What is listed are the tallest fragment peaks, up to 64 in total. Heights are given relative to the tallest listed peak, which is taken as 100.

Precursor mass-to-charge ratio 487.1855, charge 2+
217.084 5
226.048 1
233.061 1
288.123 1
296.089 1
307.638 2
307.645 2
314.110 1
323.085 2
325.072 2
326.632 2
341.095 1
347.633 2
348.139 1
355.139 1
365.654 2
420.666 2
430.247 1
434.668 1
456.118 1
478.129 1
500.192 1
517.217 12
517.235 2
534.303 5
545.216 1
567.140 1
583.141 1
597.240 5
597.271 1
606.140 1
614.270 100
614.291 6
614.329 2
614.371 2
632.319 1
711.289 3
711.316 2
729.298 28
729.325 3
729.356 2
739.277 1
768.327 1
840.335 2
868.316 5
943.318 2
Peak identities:
* 517.217 = y3 +Y[+79.9663]VR
* 614.270 = y4 +P
* 307.638 = y4²⁺
* 729.298 = y5 +D
* 500.192 = y3-NH3
* 597.240 = y4-NH3
* 711.289 = y5-H2O
* 840.335 = y6-H2O
* 420.666 = y6-H2O²⁺
* 217.084 = a2
* 456.118 = internal DPY[+79.9663]
Rank 1: DEDPY[+79.9663]VR 0.95
Modifications: phosphorylation on Y5 | Error: -2.6 ppm | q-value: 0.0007 | Neutral mass: 972.356 Da

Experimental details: The sample was sourced from Homo sapiens. Digestion: trypsin.